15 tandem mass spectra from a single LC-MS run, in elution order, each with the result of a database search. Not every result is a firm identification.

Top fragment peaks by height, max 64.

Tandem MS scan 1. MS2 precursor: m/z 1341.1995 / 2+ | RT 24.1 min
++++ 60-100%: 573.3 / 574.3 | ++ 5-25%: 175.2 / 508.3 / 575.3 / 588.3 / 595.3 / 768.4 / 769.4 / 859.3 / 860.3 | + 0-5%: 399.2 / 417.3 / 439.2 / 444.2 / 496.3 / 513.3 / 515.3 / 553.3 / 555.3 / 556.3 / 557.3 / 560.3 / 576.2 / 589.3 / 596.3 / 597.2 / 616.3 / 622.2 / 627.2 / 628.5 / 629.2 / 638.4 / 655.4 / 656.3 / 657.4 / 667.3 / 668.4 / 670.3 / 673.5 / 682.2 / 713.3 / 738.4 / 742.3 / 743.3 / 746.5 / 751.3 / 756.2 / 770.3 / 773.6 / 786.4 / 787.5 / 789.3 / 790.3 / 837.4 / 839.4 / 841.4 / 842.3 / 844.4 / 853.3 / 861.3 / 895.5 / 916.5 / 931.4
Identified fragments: nothing assigned
Likeliest peptide: no reliable match

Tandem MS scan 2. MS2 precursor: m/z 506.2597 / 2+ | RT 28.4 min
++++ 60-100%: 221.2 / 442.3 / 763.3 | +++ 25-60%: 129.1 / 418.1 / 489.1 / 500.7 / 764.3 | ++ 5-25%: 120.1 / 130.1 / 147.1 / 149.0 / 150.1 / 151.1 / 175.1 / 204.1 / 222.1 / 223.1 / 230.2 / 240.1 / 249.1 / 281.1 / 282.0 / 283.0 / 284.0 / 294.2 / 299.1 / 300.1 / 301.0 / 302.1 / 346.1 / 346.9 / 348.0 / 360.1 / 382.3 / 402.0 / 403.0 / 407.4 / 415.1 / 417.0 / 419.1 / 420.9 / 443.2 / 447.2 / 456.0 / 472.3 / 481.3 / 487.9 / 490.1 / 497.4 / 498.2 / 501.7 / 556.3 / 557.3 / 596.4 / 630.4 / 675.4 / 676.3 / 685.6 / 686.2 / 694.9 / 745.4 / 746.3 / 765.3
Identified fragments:
y1: 147.1
y4: 447.2
y6: 676.3
y7: 763.3
y7++: 382.3
y8++: 456.0
b2: 249.1
y1-H2O: 129.1
y2-H2O: 230.2
y7-H2O: 745.4
a2: 221.2
parent-H2O++: 497.4
imm. F: 120.1
Likeliest peptide: TFSNDKATK - very high
Formula: C43H70N12O16

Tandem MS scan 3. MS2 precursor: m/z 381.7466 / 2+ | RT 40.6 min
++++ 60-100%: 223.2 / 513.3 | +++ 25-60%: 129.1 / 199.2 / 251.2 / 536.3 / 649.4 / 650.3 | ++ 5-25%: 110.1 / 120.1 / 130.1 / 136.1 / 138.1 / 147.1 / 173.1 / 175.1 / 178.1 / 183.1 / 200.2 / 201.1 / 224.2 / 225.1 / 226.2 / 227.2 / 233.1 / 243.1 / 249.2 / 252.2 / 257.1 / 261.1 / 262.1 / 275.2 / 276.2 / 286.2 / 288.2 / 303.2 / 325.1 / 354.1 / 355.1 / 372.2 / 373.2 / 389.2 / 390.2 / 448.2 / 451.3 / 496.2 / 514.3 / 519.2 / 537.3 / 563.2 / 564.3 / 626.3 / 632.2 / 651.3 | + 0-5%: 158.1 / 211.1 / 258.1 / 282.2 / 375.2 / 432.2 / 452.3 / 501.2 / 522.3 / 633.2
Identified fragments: nothing assigned
Likeliest peptide: none found

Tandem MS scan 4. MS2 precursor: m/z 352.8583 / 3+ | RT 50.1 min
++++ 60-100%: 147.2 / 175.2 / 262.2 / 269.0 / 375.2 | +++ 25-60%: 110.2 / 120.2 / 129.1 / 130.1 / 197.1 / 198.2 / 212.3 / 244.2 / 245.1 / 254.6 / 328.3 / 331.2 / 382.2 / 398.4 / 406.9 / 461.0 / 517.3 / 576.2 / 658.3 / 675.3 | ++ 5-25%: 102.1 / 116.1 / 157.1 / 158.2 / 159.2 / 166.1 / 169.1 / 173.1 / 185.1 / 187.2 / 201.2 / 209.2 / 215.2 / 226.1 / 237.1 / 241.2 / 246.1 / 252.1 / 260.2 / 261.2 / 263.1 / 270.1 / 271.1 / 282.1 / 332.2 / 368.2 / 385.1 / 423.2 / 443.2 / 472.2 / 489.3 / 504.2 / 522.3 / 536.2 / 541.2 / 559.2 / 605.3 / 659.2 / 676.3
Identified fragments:
y1: 175.2
y2: 262.2
y3: 375.2
y4: 489.3
y5: 576.2
y6: 675.3
y7++: 406.9
b3: 382.2
b4++: 241.2
b7++: 398.4
y1-H2O: 157.1
y8++ or y4-NH3: 472.2
imm. H: 110.2
y6 isotope: 676.3
Likeliest peptide: LMHVSNLSR - very high
Formula: C44H77N15O13S

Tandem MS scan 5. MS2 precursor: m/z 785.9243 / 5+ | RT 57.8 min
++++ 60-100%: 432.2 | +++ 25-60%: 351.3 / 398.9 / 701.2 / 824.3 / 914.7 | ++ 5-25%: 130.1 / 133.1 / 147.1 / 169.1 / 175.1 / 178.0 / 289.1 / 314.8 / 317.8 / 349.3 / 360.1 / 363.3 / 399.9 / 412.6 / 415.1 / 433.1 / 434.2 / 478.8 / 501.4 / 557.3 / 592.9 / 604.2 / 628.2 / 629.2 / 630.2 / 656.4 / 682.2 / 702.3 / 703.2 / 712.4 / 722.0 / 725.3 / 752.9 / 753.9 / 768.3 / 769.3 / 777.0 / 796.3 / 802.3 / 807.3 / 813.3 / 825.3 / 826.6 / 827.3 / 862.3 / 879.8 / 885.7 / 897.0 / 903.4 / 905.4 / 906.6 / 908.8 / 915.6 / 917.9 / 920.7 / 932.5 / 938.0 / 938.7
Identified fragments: nothing assigned
Likeliest peptide: not identified

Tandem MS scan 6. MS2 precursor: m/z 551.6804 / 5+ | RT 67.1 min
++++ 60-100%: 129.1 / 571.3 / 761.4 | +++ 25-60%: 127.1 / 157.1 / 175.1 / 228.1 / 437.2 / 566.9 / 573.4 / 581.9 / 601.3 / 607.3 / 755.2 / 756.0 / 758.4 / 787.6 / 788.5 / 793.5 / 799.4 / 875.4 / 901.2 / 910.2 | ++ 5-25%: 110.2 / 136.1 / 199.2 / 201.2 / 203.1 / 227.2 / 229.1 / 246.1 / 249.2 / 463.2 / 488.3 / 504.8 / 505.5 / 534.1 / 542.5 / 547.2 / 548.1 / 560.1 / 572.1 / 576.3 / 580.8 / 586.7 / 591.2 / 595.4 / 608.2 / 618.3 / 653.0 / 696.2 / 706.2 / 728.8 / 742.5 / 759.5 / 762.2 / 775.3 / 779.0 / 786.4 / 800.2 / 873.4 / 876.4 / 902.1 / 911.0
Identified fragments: nothing assigned
Likeliest peptide: no confident match

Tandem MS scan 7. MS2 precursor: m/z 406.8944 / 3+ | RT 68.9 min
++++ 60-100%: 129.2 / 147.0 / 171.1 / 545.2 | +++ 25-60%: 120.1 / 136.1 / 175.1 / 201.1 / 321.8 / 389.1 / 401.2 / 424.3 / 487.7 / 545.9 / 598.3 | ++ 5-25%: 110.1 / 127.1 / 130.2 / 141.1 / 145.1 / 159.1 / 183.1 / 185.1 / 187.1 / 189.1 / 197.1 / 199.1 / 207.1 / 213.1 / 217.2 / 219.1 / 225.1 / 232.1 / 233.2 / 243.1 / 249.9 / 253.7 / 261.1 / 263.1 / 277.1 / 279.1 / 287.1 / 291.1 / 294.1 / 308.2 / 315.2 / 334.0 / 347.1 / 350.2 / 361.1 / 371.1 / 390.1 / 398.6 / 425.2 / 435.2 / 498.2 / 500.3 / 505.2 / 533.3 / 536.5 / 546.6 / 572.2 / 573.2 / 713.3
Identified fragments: nothing assigned
Likeliest peptide: no confident match

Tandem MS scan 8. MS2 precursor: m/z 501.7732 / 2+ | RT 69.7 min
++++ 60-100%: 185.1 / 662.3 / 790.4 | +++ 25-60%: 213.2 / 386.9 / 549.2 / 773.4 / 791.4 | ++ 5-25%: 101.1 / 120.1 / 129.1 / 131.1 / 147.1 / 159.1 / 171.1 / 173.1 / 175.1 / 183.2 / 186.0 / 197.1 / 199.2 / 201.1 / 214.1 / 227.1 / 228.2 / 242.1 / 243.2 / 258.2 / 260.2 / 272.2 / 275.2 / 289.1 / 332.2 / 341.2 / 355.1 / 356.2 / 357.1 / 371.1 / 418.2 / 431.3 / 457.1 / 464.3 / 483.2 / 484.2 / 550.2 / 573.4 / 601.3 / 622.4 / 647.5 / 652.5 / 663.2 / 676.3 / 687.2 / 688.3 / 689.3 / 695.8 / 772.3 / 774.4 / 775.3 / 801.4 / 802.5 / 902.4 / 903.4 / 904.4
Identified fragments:
y1: 175.1
y2: 289.1
y3: 418.2
y4: 549.2
y4++: 275.2
y5: 662.3
y6: 790.4
y7: 903.4
b2: 213.2
b3: 341.2
y2-NH3: 272.2
y6-H2O: 772.3
y6-NH3: 773.4
y6-H2O++: 386.9
a2: 185.1
y4 isotope: 550.2
y5 isotope: 663.2
y6-NH3 isotope: 774.4
y6 isotope: 791.4
y7 isotope: 904.4
Likeliest peptide: VLQLMENR - very high
Formula: C42H75N13O13S

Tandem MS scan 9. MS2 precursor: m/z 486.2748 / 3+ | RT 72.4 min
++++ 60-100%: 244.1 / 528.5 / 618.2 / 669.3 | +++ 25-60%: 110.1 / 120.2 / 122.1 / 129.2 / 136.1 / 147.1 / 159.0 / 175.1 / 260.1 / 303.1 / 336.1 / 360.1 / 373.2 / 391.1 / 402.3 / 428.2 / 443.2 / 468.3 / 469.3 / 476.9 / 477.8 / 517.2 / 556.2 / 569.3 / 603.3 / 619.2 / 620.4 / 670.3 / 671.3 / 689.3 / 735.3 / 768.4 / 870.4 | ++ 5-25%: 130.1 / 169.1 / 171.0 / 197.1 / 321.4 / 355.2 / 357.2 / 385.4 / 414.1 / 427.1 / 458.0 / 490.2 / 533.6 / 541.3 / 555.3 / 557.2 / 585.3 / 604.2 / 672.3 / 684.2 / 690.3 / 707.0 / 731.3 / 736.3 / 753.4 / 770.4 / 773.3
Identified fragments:
y1: 175.1
y3: 303.1
y4: 402.3
y5: 517.2
y6: 618.2
y7: 689.3
b2: 129.2
b5: 443.2
b6: 556.2
b7: 669.3
b8: 768.4
b11++: 528.5
y8-H2O: 770.4
b6 isotope: 557.2
y6 isotope: 619.2
b7 isotope: 670.3
y7 isotope: 690.3
Likeliest peptide: AGAKDILVATDVAGR - very high
Formula: C62H109N19O21

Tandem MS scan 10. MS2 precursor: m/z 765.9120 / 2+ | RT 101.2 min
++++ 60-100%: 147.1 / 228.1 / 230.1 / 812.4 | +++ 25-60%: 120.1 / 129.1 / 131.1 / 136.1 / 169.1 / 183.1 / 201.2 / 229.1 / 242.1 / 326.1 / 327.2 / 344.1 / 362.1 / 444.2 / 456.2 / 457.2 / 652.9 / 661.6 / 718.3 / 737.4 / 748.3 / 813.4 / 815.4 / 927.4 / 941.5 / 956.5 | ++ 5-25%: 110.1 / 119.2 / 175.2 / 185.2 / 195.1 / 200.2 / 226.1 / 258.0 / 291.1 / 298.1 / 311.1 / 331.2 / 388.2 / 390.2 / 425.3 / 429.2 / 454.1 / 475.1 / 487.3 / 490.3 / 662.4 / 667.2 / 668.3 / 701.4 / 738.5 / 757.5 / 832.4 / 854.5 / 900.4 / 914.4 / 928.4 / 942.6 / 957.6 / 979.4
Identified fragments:
y1: 147.1
y3: 388.2
y4: 487.3
y7: 812.4
y8: 927.4
b2: 230.1
b3: 344.1
b4: 457.2
y1-H2O: 129.1
y2-H2O: 242.1
b3-H2O: 326.1
b3-NH3: 327.2
b6-H2O: 701.4
a4: 429.2
imm. F: 120.1
y7 isotope: 813.4
Likeliest peptide: TQNLFDPEVVQIK - high
Formula: C69H111N17O22

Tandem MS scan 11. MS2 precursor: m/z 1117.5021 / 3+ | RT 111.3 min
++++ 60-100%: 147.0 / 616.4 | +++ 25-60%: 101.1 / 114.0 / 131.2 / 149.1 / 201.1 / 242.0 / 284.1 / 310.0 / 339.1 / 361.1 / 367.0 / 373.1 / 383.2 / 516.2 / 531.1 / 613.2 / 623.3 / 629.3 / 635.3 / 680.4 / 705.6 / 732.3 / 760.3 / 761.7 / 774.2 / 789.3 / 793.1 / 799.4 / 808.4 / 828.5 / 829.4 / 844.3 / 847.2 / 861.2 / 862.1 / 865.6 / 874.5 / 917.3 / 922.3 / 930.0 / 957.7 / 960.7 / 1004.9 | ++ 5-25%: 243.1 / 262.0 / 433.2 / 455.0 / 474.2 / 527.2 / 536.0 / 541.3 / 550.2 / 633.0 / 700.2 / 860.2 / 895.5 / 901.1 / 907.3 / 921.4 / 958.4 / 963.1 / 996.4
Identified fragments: nothing assigned
Likeliest peptide: none found

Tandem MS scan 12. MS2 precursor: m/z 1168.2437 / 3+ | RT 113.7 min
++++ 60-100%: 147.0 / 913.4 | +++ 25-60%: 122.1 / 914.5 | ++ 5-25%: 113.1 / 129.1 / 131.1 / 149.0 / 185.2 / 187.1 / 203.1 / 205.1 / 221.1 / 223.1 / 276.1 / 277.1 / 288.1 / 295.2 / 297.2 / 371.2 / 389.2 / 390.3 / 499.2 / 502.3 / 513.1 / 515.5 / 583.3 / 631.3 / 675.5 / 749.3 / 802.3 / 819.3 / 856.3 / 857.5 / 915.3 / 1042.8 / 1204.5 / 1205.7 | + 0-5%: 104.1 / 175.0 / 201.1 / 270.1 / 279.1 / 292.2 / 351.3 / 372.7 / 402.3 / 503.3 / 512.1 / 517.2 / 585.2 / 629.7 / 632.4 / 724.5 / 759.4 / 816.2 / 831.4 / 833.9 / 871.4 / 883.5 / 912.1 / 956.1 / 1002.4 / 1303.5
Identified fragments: nothing assigned
Likeliest peptide: no confident match

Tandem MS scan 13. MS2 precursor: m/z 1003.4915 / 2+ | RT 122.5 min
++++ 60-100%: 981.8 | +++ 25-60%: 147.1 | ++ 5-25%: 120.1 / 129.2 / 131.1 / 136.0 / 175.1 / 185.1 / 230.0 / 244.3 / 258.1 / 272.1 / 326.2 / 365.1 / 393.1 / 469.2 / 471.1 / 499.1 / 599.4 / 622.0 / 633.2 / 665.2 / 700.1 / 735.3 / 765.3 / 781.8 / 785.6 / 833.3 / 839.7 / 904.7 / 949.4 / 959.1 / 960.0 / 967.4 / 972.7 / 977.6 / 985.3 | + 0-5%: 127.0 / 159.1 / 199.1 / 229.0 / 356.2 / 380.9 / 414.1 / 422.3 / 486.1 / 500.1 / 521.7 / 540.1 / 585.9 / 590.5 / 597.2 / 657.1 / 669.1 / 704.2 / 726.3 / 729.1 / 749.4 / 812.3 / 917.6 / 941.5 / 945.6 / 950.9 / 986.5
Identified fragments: nothing assigned
Likeliest peptide: unassigned

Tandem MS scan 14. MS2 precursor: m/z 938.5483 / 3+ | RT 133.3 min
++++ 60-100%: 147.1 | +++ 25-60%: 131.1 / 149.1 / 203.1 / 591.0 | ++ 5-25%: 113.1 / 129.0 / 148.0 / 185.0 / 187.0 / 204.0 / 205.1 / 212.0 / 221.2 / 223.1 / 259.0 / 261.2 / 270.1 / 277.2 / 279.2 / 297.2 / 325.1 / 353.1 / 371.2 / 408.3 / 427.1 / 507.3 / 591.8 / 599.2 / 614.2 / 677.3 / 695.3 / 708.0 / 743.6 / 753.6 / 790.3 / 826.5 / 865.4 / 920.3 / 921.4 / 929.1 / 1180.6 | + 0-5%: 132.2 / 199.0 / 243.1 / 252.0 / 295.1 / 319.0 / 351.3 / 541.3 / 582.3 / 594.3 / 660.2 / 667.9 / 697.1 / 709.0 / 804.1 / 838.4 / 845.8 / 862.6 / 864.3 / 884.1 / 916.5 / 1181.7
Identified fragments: nothing assigned
Likeliest peptide: no peptide assigned

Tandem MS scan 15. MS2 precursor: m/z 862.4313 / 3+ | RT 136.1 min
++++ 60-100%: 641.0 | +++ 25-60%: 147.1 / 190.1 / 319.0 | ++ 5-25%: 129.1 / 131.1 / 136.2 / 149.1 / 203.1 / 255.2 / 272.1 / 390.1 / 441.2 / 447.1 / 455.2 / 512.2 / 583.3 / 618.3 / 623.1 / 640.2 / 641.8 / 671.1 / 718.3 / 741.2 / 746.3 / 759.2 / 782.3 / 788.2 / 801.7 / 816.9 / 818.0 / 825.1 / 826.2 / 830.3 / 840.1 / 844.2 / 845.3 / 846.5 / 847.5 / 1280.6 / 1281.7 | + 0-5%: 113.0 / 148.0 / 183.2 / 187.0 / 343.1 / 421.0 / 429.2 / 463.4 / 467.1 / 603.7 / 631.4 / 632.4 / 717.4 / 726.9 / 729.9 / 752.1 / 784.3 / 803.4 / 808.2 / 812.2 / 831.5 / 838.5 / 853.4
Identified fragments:
y2: 272.1
y3: 343.1
y5: 618.3
y6: 717.4
y11: 1280.6
y11++: 641.0
b1: 190.1
b2: 319.0
b3: 390.1
b4: 447.1
b8: 759.2
b9: 830.3
b9-H2O: 812.2
imm. Y: 136.2
y11 isotope: 1281.7
Likeliest peptide: (ac)-M(ox)EAGPSGAAAGAYLPPLQQVFQAPR - very high
Formula: C115H177N31O35S

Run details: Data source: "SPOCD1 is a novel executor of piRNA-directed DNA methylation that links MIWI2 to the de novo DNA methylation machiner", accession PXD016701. The sample material stems from Mus musculus. Recorded for this sample: material: foetal testis; time: embryonic day 16.5; genotype: Spocd1 HA-tagged (Spocd1HA/+); treatment: benzonase; extract: anti-HA immunoprecipitation. The digestion used trypsin. Which instrument and fragmentation? Orbitrap Fusion Lumos and HCD. Fragments were measured at unit resolution, so match them within 0.5 m/z.